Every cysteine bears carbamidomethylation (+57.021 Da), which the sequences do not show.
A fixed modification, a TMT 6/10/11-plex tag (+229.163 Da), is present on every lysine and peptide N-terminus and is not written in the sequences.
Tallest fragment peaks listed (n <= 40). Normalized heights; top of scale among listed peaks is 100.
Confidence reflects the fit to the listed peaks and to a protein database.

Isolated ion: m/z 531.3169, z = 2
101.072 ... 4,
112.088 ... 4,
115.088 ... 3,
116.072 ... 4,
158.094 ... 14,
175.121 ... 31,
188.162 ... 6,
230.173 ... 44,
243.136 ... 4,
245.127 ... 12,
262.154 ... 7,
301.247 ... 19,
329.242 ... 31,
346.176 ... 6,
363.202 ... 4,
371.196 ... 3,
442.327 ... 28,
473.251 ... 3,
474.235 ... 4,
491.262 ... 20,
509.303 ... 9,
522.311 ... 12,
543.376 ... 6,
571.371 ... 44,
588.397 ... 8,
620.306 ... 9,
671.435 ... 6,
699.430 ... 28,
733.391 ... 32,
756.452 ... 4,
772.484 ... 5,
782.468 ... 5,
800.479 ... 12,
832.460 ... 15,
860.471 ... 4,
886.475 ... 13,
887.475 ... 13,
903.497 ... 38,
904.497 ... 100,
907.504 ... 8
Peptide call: VIEQTSR
Probability correct: 0.99
PTMs: only the fixed ones
Chemical formula: C42[13C]4H81N12[15N]O15
Calculated monoisotopic mass: 1060.6080 Da
Precursor mass error: +10.6 ppm
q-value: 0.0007
Protein match: ATP-dependent Clp protease proteolytic subunit 1 (clpP1, Q250C6)
Protein positions: 8-14
Taxon: Desulfitobacterium hafniense
Peptide ends: one end was not made by the enzyme
Marked peaks: 230.173 -> tag ion | 571.371 -> b(3) | 733.391 -> y(6) | 329.242 -> b(1) | 175.121 -> y(1) | 442.327 -> b(2) | 699.430 -> b(4) | 491.262 -> y(4) | 301.247 -> a(1) | 158.094 -> y(1)-NH3 | 245.127 -> y(2)-NH3 | 522.311 -> precursor-H2O++ | 800.479 -> b(5) | 620.306 -> y(5) | 262.154 -> y(2) | 671.435 -> a(4) | 346.176 -> y(3)-NH3 | 543.376 -> a(3) | 782.468 -> b(5)-H2O | 772.484 -> a(5) | 363.202 -> y(3) | 474.235 -> y(4)-NH3 | 101.072 -> Imm-Q | 112.088 -> Imm-R-NH3 | 243.136 -> int IE | 371.196 -> int IEQ | 473.251 -> y(4)-H2O

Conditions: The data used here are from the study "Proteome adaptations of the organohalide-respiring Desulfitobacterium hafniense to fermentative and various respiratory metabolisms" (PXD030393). This sample is of Desulfitobacterium hafniense DCB-2 origin. Experimental condition: strain: DCB-2; material: cells; extract: OFF-Gel peptide fraction; fraction: 08. Proteins were subjected to digestion with trypsin. MS/MS on Orbitrap Fusion Lumos, fragmentation by HCD.